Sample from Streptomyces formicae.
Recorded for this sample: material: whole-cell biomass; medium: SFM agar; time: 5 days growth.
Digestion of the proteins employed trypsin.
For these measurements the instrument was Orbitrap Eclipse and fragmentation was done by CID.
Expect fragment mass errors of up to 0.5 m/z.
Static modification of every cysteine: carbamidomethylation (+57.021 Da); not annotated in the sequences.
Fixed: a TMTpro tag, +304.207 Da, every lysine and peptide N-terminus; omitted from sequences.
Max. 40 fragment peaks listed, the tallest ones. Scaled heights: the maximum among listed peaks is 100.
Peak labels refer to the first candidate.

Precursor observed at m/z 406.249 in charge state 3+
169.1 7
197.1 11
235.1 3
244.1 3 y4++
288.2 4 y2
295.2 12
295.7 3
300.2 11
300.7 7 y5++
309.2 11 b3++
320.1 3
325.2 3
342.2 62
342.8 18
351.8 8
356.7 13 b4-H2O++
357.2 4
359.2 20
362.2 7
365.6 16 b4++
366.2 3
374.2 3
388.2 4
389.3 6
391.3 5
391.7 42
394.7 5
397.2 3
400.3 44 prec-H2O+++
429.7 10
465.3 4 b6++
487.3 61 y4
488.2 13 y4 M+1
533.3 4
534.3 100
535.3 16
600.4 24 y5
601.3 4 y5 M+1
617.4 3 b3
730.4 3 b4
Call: QPSLAQLR, probability 0.80
Measured neutral mass: 1215.725 Da